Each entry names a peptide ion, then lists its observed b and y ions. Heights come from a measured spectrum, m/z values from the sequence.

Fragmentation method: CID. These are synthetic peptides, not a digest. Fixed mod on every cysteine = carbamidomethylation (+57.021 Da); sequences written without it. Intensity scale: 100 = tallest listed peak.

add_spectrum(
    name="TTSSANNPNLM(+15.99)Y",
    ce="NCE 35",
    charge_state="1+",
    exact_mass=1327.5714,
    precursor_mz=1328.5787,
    mz=np.array([1147.505,1126.483,1039.451,1000.469,952.419,887.385,881.382,767.339,676.290,653.296,556.244,442.201]),
    int=np.array([35.0,17.0,11.0,29.0,6.0,5.0,9.0,18.0,4.0,100.0,1.0,3.0]),
    ion=["b11","y10","y9","b10","y8","b9","y7","y6","b7","y5","y4","y3"]
)

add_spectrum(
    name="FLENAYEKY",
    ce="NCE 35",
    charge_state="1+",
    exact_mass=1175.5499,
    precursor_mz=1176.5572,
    mz=np.array([1029.489,995.483,916.405,867.388,787.362,738.346,673.319,602.282,575.282,504.245,439.219,390.202]),
    int=np.array([5.7,56.8,42.0,100.0,67.0,70.5,25.0,55.7,59.1,10.2,11.4,10.2]),
    ion=["y8","b8","y7","b7","y6","b6","y5","y4","b5","b4","y3","b3"]
)

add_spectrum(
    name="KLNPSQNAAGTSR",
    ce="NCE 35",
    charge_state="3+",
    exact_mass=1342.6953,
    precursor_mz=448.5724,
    mz=np.array([853.453,782.416,676.337,668.373,608.307,585.299,562.294,551.765,541.783,540.314,494.744,491.257,462.749,453.282,427.230,420.220,402.702,391.711,363.199,356.229,338.672,334.690,262.151,246.132,242.186]),
    int=np.array([3.0,4.0,3.0,2.0,10.0,2.0,3.0,3.0,2.0,2.0,13.0,54.0,24.0,1.0,100.0,42.0,3.0,8.0,3.0,9.0,2.0,1.0,3.0,3.0,1.0]),
    ion=["b8","b7","y7","b6","y12^2","b12^2","y6","y11^2","b11^2","b5","y10^2","y5","b9^2","b4","b8^2","y4","y8^2","b7^2","y3","b3","y7^2","b6^2","y2","y5^2","b2"]
)

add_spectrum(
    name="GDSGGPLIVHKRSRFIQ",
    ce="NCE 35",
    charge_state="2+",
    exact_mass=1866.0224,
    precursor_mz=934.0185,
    mz=np.array([860.984,847.994,804.478,796.420,730.908,650.362]),
    int=np.array([6.0,100.0,3.0,2.0,2.0,2.0]),
    ion=["b16^2","y15^2","y14^2","b9","b14^2","y5"]
)

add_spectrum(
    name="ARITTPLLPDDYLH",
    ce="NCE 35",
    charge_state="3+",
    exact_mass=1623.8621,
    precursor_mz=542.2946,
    mz=np.array([872.415,866.546,759.331,753.462,735.404,699.369,678.862,662.278,642.827,640.378,597.330,493.253,482.303,442.277,436.711,433.777,380.169,377.235,331.643,320.692,156.077]),
    int=np.array([4.0,34.0,67.0,20.0,5.0,3.0,2.0,5.0,1.0,3.0,5.0,2.0,4.0,2.0,13.0,97.0,100.0,10.0,2.0,4.0,1.0]),
    ion=["y7","b8","y6","b7","b13^2","y12^2","b12^2","y5","y11^2","b6","b11^2","y8^2","b9^2","b4","y7^2","b8^2","y6^2","b7^2","y5^2","b6^2","y1"]
)

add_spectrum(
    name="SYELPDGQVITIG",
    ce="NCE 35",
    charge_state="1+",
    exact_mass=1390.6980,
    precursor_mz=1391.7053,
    mz=np.array([1316.673,1203.589,1141.610,1102.542,1012.567,989.457,899.483,890.389,705.309]),
    int=np.array([100.0,23.0,3.0,51.0,7.0,16.0,20.0,9.0,1.0]),
    ion=["b12","b11","y11","b10","y10","b9","y9","b8","b6"]
)

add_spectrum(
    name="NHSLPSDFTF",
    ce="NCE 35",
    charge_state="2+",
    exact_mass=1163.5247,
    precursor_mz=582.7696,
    mz=np.array([999.453,898.405,751.337,713.314,636.310,549.278,529.229,525.748,500.230,452.225,449.706,414.202,339.141,267.134,252.109,166.086]),
    int=np.array([28.0,36.0,9.0,29.0,3.0,2.0,2.0,1.0,100.0,23.0,12.0,4.0,1.0,19.0,2.0,3.0]),
    ion=["b9","b8","b7","y6","b6","b5","y4","y9^2","b9^2","b4","b8^2","y3","b3","y2","b2","y1"]
)

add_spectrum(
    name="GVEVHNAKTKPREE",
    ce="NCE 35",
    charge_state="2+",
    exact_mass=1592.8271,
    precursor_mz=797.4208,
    mz=np.array([1209.633,1072.575,1064.585,958.532,887.495,835.442,768.910,759.400,723.894,719.376,707.347,659.373,658.352,654.855,636.310,605.320,536.791,532.796,530.257,522.267,286.140]),
    int=np.array([37.9,93.1,55.2,51.7,55.2,27.6,10.3,55.2,17.2,13.8,44.8,31.0,55.2,96.5,24.1,72.4,10.3,6.9,100.0,20.7,3.4]),
    ion=["y10","y9","b10","y8","y7","b8","y13^2","y6","b13^2","y12^2","b7","b12^2","y5","y11^2","b6","y10^2","y9^2","b10^2","y4","b5","b3"]
)

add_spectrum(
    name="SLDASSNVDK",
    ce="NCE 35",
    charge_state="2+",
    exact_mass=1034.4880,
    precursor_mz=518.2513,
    mz=np.array([889.390,835.379,774.363,720.352,675.294,649.315,562.283,561.251,475.251,474.219,418.193,387.187,361.208,316.150,262.140,201.123]),
    int=np.array([19.3,14.0,19.3,3.5,5.3,100.0,43.8,7.0,15.8,24.6,3.5,47.4,12.3,8.8,26.3,7.0]),
    ion=["b9","y8","b8","y7","b7","y6","y5","b6","y4","b5","y8^2","b4","y3","b3","y2","b2"]
)

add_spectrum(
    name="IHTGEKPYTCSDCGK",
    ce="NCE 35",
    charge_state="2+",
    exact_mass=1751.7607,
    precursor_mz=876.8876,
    mz=np.array([1549.641,1502.625,1401.577,1389.610,1344.556,1274.583,1215.513,1187.551,1087.418,1027.521,990.366,926.473,827.302,820.346,803.835,775.324,751.816,726.255,701.292,695.309,666.357,608.260,566.224,538.262,479.192,409.219,364.165,352.198,251.150]),
    int=np.array([2.0,24.0,19.0,24.0,3.0,3.0,22.0,6.0,100.0,4.0,3.0,8.0,13.0,31.0,5.0,4.0,62.0,8.0,3.0,1.0,25.0,4.0,5.0,16.0,3.0,1.0,19.0,6.0,6.0]),
    ion=["b13","y13","y12","b12","y11","b11","y10","b10","y9","b9","y8","b8","y7","y14^2","b14^2","b13^2","y13^2","y6","y12^2","b12^2","b6","y10^2","y5","b5","y4","b4","y3","b3","b2"]
)

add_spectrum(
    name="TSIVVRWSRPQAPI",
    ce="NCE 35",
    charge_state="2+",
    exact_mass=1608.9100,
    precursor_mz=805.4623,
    mz=np.array([1085.621,954.516,929.520,842.488,768.436,754.938,739.915,711.422,691.389,681.404,656.409,654.880,605.346,591.841,555.812,543.314,525.303,500.308,465.264,428.250,401.239,302.171,300.192,229.155]),
    int=np.array([43.8,100.0,15.6,9.4,46.9,3.1,59.4,12.5,53.1,18.8,87.5,18.8,9.4,21.9,12.5,25.0,31.2,3.1,3.1,3.1,18.8,9.4,12.5,6.2]),
    ion=["b9","y8","b8","b7","y7","y13^2","b13^2","y12^2","b12^2","y6","b6","y11^2","y10^2","b10^2","y9^2","b9^2","y5","b5","b8^2","y4","b4","b3","y3","y2"]
)

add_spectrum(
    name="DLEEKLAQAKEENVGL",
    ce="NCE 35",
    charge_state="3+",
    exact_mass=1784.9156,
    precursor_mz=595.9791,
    mz=np.array([998.515,927.478,859.452,827.918,799.420,788.415,779.410,749.873,728.383,714.888,692.851,660.320,628.330,563.809,531.277,529.777,499.761,494.259,487.203,464.243,402.235,288.192,229.118,189.123]),
    int=np.array([4.0,4.0,2.0,59.0,100.0,3.0,26.0,24.0,3.0,4.0,15.0,2.0,2.0,3.0,2.0,1.0,3.0,2.0,1.0,2.0,3.0,2.0,2.0,7.0]),
    ion=["b9","b8","y8","b15^2","b7","y7","y14^2","b13^2","b6","y13^2","b12^2","y6","b11^2","b10^2","y5","y10^2","b9^2","y9^2","b4","b8^2","y4","y3","b2","y2"]
)

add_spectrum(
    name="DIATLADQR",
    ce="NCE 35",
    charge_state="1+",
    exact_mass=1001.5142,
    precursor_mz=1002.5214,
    mz=np.array([887.495,828.410,774.410,703.373,585.324,514.287,489.242,418.204,401.203,303.178]),
    int=np.array([100.0,2.0,4.0,2.0,6.0,1.0,2.0,1.0,5.0,36.0]),
    ion=["y8","b8","y7","y6","b6","b5","y4","y3","b4","y2"]
)

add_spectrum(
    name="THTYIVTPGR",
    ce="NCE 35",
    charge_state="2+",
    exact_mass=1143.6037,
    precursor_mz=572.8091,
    mz=np.array([906.504,816.425,805.457,715.377,642.393,616.309,529.309,522.285,503.225,485.753,457.243,430.241,340.162,329.193,239.114]),
    int=np.array([100.0,11.0,60.0,22.0,28.0,20.0,34.0,6.0,9.0,10.0,1.0,30.0,19.0,14.0,53.0]),
    ion=["y8","b7","y7","b6","y6","b5","y5","y9^2","b4","b9^2","b8^2","y4","b3","y3","b2"]
)